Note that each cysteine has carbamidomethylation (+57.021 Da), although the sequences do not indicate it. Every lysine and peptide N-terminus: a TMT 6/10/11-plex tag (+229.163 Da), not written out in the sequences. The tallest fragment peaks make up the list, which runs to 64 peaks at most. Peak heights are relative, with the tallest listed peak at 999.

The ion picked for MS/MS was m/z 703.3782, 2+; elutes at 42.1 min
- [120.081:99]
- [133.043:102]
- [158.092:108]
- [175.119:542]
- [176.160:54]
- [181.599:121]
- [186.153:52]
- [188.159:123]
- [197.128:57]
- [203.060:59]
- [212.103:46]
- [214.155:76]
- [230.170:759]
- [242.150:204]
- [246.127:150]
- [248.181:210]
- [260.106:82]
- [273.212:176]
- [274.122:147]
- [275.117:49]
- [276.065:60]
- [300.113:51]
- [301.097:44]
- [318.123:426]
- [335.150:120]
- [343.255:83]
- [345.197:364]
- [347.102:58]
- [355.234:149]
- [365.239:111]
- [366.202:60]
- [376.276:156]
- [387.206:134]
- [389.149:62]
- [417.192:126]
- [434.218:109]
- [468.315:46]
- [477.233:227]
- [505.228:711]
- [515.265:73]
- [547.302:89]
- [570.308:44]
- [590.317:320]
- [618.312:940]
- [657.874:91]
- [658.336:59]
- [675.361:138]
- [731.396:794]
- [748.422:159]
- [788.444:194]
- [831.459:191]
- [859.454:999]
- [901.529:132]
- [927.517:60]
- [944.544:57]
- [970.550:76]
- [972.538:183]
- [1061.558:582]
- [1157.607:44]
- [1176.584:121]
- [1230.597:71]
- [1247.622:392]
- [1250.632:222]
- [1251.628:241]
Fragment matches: y1 +R (175.119); y2 +C (335.150); y3 +V (434.218); y4 +I (547.302); y5 +Q (675.361); y6 +L (788.444); y7 +L (901.529); y8 +C (1061.558); b1 +D (345.197); b2 +C (505.228); b3 +L (618.312); b4 +L (731.396); b5 +Q (859.454); b6 +I (972.538); y1-NH3 (158.092); y2-NH3 (318.123); y3-NH3 (417.192); y5-NH3 (658.336); a2 (477.233); a3 (590.317); a5 (831.459); a6 (944.544); internal-LQ-CO (214.155); internal-LQ (242.150); internal-CL-CO (246.127); internal-VC (260.106); internal-CL (274.122); internal-LLQ (355.234); internal-CLL (387.206); internal-LLQI (468.315); internal-CLLQ (515.265); C(cam) immonium (133.043); cleaved tag (230.170)
Candidate: DCLLQIVCR
Confidence: 0.99
Modified residues: only the fixed ones
Chemical formula: C56[13C]4H105N16[15N]O17S2
Mass error: -0.1 ppm
Matched intensity: 74%
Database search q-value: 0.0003
Observed mass: 1404.742 Da

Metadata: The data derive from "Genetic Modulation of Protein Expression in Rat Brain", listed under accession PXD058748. Biological source: Rattus norvegicus. The digestion used trypsin. MS2 spectra: HCD, acquired on Orbitrap Fusion.